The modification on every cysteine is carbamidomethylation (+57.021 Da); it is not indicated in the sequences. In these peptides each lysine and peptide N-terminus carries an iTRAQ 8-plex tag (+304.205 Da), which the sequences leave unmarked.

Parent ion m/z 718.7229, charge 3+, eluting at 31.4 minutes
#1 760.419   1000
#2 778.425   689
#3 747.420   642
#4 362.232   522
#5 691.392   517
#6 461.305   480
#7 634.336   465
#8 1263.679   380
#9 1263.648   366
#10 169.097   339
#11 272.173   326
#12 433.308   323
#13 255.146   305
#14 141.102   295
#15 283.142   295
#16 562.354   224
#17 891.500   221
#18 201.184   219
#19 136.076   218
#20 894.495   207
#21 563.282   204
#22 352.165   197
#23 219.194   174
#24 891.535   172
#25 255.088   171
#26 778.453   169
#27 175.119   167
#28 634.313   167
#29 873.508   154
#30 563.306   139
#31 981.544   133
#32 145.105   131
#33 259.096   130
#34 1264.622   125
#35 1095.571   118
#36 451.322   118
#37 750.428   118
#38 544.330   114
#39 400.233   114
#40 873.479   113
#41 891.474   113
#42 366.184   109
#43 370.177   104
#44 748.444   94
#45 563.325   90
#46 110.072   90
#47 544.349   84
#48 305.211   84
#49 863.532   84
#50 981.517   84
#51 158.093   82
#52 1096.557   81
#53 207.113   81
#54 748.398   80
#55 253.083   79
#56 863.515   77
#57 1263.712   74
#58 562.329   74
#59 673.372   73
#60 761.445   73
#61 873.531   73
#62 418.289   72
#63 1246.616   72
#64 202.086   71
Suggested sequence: GVTESIPANSFLAYQPR (confidence 99%)
Formula: C90[13C]7H152N25[15N]O29 | Calculated mass: 2153.1424 Da | Precursor mass error: +2.1 ppm | Explained intensity: 68% | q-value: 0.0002 | Precursor neutral mass: 2153.147 Da
Identified fragments:
ion	m/z
b5-H2O	760.419
b5	778.425
y6	747.420
b1	362.232
b4	691.392
b2	461.305
y5	634.336
y11	1263.648
PA internal	169.097
y2	272.173
a2	433.308
y2-NH3	255.146
PA-CO internal	141.102
PAN internal	283.142
b3	562.354
b6	891.500
imm Y	136.076
y7	894.495
y1	175.119
b6-H2O	873.508
y4	563.306
y9	1095.571
a5	750.428
b3-H2O	544.330
y3	400.233
tag ion	305.211
y8	981.517
y1-NH3	158.093
a6	863.515
b4-H2O	673.372
y11-NH3	1246.616

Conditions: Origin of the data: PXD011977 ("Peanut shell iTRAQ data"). The sample derives from Arachis hypogaea. Peptides were generated by digestion with trypsin. Instrument used: TripleTOF 5600.